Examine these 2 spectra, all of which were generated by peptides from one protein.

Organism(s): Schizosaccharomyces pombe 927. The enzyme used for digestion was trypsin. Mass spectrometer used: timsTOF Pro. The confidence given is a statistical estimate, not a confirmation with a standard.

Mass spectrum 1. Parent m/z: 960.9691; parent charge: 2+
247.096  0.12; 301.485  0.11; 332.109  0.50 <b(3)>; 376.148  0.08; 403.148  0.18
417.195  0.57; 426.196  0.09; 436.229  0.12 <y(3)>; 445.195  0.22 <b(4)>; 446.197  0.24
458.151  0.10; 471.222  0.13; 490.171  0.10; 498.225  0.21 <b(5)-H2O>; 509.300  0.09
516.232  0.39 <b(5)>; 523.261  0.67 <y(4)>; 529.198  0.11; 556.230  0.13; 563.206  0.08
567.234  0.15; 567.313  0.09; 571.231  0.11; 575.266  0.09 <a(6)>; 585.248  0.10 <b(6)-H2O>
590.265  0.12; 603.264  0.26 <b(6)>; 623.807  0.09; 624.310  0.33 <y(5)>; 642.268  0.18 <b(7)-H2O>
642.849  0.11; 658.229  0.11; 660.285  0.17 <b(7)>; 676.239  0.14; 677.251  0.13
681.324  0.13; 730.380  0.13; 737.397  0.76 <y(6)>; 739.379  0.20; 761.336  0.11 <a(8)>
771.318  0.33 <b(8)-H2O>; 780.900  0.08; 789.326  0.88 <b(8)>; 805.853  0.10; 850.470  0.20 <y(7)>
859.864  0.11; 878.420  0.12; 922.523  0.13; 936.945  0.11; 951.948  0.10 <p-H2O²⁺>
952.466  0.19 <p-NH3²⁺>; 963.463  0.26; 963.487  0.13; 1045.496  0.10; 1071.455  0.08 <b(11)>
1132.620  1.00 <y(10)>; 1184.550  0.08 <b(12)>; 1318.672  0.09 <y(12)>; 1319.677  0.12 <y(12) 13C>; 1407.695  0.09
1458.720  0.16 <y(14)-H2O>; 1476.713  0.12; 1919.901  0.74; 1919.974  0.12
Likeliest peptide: TDDIASGEPNAILTSFNR [high]

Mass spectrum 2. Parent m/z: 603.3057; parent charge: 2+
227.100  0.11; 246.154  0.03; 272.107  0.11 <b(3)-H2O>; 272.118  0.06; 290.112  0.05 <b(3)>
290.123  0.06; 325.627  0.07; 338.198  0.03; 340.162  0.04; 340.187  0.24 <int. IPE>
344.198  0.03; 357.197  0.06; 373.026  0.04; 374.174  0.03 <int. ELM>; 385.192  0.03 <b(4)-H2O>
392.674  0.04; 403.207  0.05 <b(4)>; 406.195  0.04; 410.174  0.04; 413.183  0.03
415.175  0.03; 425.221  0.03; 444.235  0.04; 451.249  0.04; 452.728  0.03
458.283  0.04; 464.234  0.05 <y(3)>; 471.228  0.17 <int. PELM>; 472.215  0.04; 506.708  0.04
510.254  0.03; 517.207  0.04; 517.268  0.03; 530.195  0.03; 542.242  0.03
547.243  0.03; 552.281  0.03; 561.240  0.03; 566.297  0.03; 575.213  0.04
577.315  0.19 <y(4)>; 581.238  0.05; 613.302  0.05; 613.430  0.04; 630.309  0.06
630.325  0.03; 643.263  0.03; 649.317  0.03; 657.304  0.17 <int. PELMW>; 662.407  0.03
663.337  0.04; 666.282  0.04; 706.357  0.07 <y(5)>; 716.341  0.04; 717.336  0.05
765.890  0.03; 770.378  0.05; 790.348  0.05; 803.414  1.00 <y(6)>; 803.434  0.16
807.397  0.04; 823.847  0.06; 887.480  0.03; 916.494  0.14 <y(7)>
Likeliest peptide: GMTIPELMWK [high]

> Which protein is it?
Aconitase-ribosomal protein bL21m fusion protein (aco2, Q9P7D4).

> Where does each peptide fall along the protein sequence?
TDDIASGEPNAILTSFNR (467-484), GMTIPELMWK (650-659).

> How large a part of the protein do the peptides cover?
28 of 918 amino acid residues (3%).